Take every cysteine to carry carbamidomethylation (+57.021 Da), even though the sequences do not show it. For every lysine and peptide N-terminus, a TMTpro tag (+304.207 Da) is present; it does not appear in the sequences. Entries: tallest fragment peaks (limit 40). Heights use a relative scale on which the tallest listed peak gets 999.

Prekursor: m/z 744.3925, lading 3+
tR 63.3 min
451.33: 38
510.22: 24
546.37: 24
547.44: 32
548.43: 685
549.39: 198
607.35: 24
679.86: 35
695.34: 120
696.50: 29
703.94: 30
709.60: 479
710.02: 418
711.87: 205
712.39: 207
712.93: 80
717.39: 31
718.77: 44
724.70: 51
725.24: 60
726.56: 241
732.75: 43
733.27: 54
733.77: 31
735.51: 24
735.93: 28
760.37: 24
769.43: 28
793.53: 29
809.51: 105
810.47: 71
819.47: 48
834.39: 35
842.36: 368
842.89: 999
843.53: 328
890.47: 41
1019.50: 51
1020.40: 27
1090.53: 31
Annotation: y1 at 451.33; y2 at 548.43; y3 at 695.34; y4 at 809.51; b5 at 819.47; b6 at 890.47; b7 at 1019.50; b8 at 1090.53; b11^2 at 711.87; b13^2 at 842.89; y2 isotope at 549.39; y3 isotope at 696.50; y4 isotope at 810.47; b7 isotope at 1020.40
Candidate: ATNEVAEAM(ox)NANFPK - firm
Mods: oxidation on M9 | Calculated monoisotopic mass: 2230.1549 Da | Error: +0.3 ppm | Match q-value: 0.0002 | Protein: DNA-directed RNA polymerase subunit beta' (rpoC, A0A291QEE4) | Position in protein: 776-790 | Protein's organism: Streptomyces formicae | Neutral mass: 2230.156 Da | Stretches of unproven order: A1-V5, M9-A11

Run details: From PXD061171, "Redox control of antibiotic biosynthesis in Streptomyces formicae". Biological source: Streptomyces formicae. Experimental condition: material: whole-cell biomass; medium: SFM agar; time: 5 days growth. Proteins were subjected to digestion with trypsin. The instrument was Orbitrap Eclipse, and the fragmentation method was CID. Fragment masses are of low resolution, good to about 0.5 m/z.